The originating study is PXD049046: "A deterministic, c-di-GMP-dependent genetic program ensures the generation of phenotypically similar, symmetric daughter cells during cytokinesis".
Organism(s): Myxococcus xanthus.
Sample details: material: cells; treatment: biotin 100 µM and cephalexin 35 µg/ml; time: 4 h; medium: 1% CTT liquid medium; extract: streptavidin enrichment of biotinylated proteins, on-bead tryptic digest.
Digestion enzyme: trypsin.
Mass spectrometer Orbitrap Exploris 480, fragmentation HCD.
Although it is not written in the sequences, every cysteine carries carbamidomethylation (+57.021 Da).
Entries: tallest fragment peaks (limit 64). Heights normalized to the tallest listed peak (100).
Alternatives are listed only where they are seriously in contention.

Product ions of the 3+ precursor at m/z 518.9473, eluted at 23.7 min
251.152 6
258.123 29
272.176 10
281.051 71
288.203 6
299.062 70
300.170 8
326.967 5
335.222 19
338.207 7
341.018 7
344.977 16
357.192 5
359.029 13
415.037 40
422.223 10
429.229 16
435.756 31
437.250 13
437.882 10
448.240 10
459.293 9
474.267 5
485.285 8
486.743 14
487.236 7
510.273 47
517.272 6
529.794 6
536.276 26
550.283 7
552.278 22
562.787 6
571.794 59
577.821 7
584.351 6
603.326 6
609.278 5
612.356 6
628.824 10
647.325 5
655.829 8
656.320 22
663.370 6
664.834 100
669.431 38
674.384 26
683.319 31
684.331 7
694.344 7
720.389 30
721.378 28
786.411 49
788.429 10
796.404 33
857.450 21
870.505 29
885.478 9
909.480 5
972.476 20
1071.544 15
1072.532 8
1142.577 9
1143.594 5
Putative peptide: LLWAVDHGLQSTSK
Estimated confidence: 0.99
Close rivals: n/a
Modified residues: none; Precursor error: -0.1 ppm; Intensity explained: 34%; Backbone bonds with an ion: 10 of 13; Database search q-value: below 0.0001; Precursor neutral mass: 1553.820 Da; Residues the ladder does not order: S11-K14
Assignments:
251.152 6 ?
258.123 29 ?
272.176 10 ?
281.051 71 ?
288.203 6 ?
299.062 70 ?
300.170 8 ?
326.967 5 ?
335.222 19 ?
338.207 7 ?
341.018 7 ?
344.977 16 ?
357.192 5 internal-WAV
359.029 13 ?
415.037 40 ?
422.223 10 y4
429.229 16 y8²⁺
435.756 31 ?
437.250 13 ?
437.882 10 ?
448.240 10 ?
459.293 9 ?
474.267 5 ?
485.285 8 ?
486.743 14 y9²⁺
487.236 7 ?
510.273 47 ?
517.272 6 ?
529.794 6 ?
536.276 26 y10²⁺
550.283 7 y5
552.278 22 ?
562.787 6 y11-H2O²⁺
571.794 59 y11²⁺
577.821 7 ?
584.351 6 ?
603.326 6 ?
609.278 5 ?
612.356 6 ?
628.824 10 ?
647.325 5 ?
655.829 8 y12-H2O²⁺
656.320 22 y12-NH3²⁺
663.370 6 y6
664.834 100 y12²⁺
669.431 38 ?
674.384 26 ?
683.319 31 ?
684.331 7 ?
694.344 7 ?
720.389 30 y7
721.378 28 y13²⁺
786.411 49 ?
788.429 10 ?
796.404 33 ?
857.450 21 y8
870.505 29 ?
885.478 9 ?
909.480 5 ?
972.476 20 y9
1071.544 15 y10
1072.532 8 ?
1142.577 9 y11
1143.594 5 ?
Likely interfering peptide: RLQSVSDVPLAGLAK/3 at m/z 518.64, with y5 459.29, b4 485.29, b5 584.35, y7 669.43, b7 786.41, b8 885.48